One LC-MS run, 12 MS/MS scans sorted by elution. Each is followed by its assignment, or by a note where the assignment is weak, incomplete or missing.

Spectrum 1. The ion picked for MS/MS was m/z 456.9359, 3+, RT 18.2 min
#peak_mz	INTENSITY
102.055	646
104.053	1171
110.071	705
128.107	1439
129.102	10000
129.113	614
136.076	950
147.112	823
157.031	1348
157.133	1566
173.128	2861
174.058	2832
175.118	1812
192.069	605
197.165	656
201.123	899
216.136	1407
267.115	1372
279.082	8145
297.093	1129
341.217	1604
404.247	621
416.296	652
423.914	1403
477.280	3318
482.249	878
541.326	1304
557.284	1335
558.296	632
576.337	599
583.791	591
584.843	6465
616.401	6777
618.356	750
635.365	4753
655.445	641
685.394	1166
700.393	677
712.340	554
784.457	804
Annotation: [(175.118, "y1"), (700.393, "y6"), (477.280, "y8 2+"), (541.326, "y9 2+"), (584.843, "y10 2+"), (635.365, "y11 2+"), (423.914, "y11 3+"), (201.123, "b2"), (173.128, "a2"), (102.055, "immonium E"), (129.113, "immonium R")]
Peptide: VTSKPRPVELSR - 99%
Calculated mass: 1367.7885 Da
Precursor mass error: -1.9 ppm
Backbone bonds with an ion: 6 of 11
Taxon: Mus musculus

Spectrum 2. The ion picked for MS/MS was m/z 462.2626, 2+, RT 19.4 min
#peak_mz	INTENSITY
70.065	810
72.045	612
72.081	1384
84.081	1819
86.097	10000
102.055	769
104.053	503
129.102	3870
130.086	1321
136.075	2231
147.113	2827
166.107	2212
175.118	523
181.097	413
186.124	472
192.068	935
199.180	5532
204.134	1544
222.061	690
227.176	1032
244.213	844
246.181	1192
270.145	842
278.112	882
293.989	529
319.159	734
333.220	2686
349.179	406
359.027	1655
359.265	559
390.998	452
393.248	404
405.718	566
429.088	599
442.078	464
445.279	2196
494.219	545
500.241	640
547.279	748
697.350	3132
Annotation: [(147.113, "y1"), (204.134, "y2"), (319.159, "y3"), (697.350, "y6"), (349.179, "y6 2+"), (405.718, "y7 2+"), (227.176, "b2"), (129.102, "y1-H2O"), (130.086, "y1-NH3"), (186.124, "y2-H2O"), (199.180, "a2"), (84.081, "immonium K-NH3"), (86.097, "immonium L/I"), (136.075, "immonium Y")]
Peptide: LLSYKDGK - 99%
Calculated mass: 922.5124 Da
Precursor mass error: -1.9 ppm
Backbone bonds with an ion: 5 of 7
Taxon: Mus musculus

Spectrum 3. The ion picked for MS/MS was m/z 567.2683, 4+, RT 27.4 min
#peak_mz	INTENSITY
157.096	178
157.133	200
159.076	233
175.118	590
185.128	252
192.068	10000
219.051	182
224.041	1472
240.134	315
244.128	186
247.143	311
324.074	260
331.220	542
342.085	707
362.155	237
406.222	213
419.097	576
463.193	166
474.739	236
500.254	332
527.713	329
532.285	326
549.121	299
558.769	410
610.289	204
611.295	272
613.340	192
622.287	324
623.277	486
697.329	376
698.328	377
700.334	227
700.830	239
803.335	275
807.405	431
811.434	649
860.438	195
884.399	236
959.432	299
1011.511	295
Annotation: [(175.118, "y1"), (500.254, "y4"), (613.340, "y5"), (811.434, "y7"), (406.222, "y7 2+"), (1011.511, "y9"), (884.399, "y17 2+"), (622.287, "y18 3+"), (159.076, "b2"), (240.134, "b3-H2O")]
Peptide: ASVGSPGGSSEAHMAEPTLSTHR - 90%
Calculated mass: 2265.0444 Da
Precursor mass error: -0.1 ppm
Backbone bonds with an ion: 8 of 22
Taxon: Mus musculus

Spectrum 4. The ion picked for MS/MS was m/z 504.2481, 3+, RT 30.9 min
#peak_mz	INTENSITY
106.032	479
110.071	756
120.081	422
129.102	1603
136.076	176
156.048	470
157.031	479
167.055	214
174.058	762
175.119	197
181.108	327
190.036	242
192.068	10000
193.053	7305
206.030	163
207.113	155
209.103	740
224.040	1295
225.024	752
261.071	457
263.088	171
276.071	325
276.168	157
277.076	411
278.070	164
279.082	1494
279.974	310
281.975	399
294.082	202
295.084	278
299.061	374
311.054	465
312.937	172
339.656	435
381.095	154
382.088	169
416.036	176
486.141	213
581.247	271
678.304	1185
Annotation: [(175.119, "y1"), (276.168, "y2"), (581.247, "y4"), (678.304, "y5"), (339.656, "y5 2+"), (209.103, "b2"), (181.108, "a2"), (110.071, "immonium H"), (120.081, "immonium F"), (136.076, "immonium Y")]
Peptide: HAYVSFKPC[+71.0371]MTR - 90%
Calculated mass: 1509.7221 Da
Precursor mass error: +0.3 ppm
Backbone bonds with an ion: 5 of 11
Taxon: Mus musculus

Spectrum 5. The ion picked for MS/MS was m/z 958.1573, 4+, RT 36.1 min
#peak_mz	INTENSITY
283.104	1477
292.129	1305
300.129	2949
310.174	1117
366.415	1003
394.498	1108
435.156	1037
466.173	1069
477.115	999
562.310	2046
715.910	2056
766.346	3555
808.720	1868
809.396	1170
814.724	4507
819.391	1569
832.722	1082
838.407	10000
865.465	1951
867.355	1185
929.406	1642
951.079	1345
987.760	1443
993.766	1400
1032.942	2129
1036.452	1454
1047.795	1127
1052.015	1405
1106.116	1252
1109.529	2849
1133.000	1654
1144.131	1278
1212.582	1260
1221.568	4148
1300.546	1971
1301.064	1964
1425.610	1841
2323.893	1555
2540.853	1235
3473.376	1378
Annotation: [(310.174, "y2"), (766.346, "y6"), (929.406, "y7"), (1032.942, "y17 2+"), (1133.000, "y19 2+"), (1300.546, "y22 2+"), (1425.610, "y24 2+"), (1047.795, "y26 3+"), (300.129, "b3"), (283.104, "b3-NH3"), (466.173, "C[+71.0371]YQ internal")]
Peptide: NGQTNC[+71.0371]YQSYSTM[+15.9949]SITDC[+71.0371]RETGSSKYPNC[+71.0371]AYK - 90%
Calculated mass: 3828.6124 Da
Precursor mass error: -3.2 ppm
Backbone bonds with an ion: 9 of 31
Taxon: Bos taurus

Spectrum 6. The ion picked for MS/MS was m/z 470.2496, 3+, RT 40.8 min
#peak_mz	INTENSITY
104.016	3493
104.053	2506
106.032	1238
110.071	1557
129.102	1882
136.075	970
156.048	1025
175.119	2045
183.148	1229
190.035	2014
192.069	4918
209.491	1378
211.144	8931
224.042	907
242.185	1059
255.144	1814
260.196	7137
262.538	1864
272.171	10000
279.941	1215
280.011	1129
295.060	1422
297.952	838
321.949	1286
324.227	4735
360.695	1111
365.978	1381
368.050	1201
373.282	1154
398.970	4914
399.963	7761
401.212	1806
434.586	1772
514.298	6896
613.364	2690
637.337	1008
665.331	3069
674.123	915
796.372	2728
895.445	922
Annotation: [(175.119, "y1"), (272.171, "y2"), (401.212, "y3"), (514.298, "y4"), (613.364, "y5"), (665.331, "b8"), (796.372, "b9"), (895.445, "b10"), (255.144, "y2-NH3"), (637.337, "a8"), (104.053, "immonium M"), (110.071, "immonium H")]
Peptide: GSGVHGGLMVLEPR - 90%
Calculated mass: 1407.7293 Da
Precursor mass error: -1.6 ppm
Backbone bonds with an ion: 6 of 13
Taxon: Mus musculus

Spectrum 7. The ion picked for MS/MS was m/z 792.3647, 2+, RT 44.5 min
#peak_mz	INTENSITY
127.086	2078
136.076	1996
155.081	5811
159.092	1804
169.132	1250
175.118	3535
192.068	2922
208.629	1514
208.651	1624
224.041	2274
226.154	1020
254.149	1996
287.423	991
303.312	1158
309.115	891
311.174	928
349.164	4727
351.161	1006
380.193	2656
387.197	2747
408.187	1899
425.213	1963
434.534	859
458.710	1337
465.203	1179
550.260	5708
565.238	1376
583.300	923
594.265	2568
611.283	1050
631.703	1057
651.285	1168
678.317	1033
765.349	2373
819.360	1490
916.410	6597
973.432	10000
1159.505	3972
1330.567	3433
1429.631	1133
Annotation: [(175.118, "y1"), (387.197, "y3"), (550.260, "y4"), (819.360, "y7"), (916.410, "y8"), (458.710, "y8 2+"), (973.432, "y9"), (1159.505, "y10"), (1330.567, "y12"), (1429.631, "y13"), (155.081, "b2"), (254.149, "b3"), (311.174, "b4"), (425.213, "b5"), (611.283, "b6"), (408.187, "b5-NH3"), (594.265, "b6-NH3"), (651.285, "b7-NH3"), (127.086, "a2"), (226.154, "a3"), (583.300, "a6"), (136.076, "immonium Y"), (159.092, "immonium W")]
Peptide: GPVGNWGPPGDYPDR - 99%
Calculated mass: 1582.7165 Da
Precursor mass error: -1.0 ppm
Backbone bonds with an ion: 10 of 14
Taxon: Mus musculus

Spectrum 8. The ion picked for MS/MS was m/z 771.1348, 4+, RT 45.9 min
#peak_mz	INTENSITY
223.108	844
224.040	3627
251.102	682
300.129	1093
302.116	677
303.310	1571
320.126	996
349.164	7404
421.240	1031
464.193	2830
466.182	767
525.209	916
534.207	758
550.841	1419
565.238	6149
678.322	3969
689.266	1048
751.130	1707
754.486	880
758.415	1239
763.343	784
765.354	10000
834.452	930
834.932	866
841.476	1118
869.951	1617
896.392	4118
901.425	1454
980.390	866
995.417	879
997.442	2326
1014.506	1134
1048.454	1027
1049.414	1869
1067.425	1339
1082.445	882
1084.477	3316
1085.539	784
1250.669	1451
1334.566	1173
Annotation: [(841.476, "y8"), (421.240, "y8 2+"), (1250.669, "y13"), (869.951, "y18 2+"), (901.425, "b8"), (1014.506, "b9"), (1085.539, "b10"), (765.354, "b14 2+")]
Peptide: KEGEEQSLLAEEADSSKPGPSAPDVAAQLK - 60%
Likely co-fragmented peptide: NGQTNC[+71.0371]YQSYSTMSITDC[+71.0371]R (3+, m/z 771.98): b3 300.129, y2 349.164, y3 464.193, y4 565.238, y5 678.322, b6 689.266, y7 896.392, b8 980.390, y8 997.442, b9 1067.425, y9 1084.477, y11 1334.566

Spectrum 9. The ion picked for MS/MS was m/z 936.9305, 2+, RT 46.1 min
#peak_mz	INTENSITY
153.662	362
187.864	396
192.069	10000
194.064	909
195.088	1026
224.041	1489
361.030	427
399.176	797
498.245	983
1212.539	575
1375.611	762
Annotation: [(1212.539, "y9"), (1375.611, "y10"), (195.088, "b2"), (399.176, "b4"), (498.245, "b5")]
Peptide: HGGFVYYQEGC[+71.0371]C[+71.0371]LVR - 90%
Calculated mass: 1871.8447 Da
Precursor mass error: +0.9 ppm
Backbone bonds with an ion: 4 of 14
Taxon: Mus musculus

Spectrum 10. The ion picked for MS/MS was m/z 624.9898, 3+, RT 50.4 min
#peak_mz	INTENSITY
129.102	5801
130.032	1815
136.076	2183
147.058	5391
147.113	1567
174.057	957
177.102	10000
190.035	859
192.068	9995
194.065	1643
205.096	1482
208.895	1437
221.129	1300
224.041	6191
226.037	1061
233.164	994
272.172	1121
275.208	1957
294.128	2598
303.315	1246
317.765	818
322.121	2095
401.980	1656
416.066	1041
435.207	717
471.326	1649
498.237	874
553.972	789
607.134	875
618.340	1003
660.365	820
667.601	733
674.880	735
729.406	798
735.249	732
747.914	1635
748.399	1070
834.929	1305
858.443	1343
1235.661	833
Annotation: [(147.113, "y1"), (275.208, "y2"), (471.326, "y4"), (729.406, "y6"), (858.443, "y7"), (747.914, "y12 2+"), (834.929, "y13 2+"), (205.096, "b2"), (129.102, "y1-H2O"), (177.102, "a2")]
Peptide: GFC[+71.0371]FITFKEEEPVKK - 99%
Calculated mass: 1871.9492 Da
Precursor mass error: -0.8 ppm
Backbone bonds with an ion: 7 of 14
Taxon: Mus musculus

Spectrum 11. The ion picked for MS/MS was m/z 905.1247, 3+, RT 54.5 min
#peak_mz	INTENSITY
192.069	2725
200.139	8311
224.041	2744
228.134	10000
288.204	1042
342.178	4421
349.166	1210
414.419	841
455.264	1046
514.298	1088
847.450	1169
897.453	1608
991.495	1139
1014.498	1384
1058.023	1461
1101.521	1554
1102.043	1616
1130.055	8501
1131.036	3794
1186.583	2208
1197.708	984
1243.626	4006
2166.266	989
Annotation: [(288.204, "y2"), (514.298, "y4"), (897.453, "y15 2+"), (1014.498, "y17 2+"), (1058.023, "y18 2+"), (1130.055, "y20 2+"), (1186.583, "y21 2+"), (1243.626, "y22 2+"), (228.134, "b2"), (342.178, "b3"), (455.264, "b4"), (200.139, "a2")]
Peptide: NLNIGSSYAYSRPDALVYSQPEIR - 90%
Calculated mass: 2712.3507 Da
Precursor mass error: +0.6 ppm
Backbone bonds with an ion: 8 of 23
Taxon: Mus musculus

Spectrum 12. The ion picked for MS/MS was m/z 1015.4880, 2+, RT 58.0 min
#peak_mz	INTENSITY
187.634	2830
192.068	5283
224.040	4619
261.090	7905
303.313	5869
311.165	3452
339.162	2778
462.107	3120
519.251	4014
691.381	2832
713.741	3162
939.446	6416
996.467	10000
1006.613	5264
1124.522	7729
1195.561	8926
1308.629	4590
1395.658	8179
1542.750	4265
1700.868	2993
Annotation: [(519.251, "y4"), (939.446, "y8"), (996.467, "y9"), (1124.522, "y10"), (1195.561, "y11"), (1308.629, "y12"), (1395.658, "y13"), (1542.750, "y14"), (261.090, "b2")]
Peptide: MEVGAFSLAQGSSVFENTR - 90%
Calculated mass: 2028.9575 Da
Precursor mass error: +1.9 ppm
Backbone bonds with an ion: 9 of 18
Taxon: Mus musculus

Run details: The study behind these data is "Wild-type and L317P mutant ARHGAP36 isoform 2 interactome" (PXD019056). This one is from Mus musculus. Sample conditions: strain: NIH-3T3; material: fibroblast cells; treatment: retroviral transduction of ARHGAP36-LAP; time: 24 hours after transduction; medium: DMEM with 10% calf serum; extract: LAP tandem affinity purification (anti-GFP and S-protein beads), on-bead digest. Enzyme used for proteolysis: trypsin.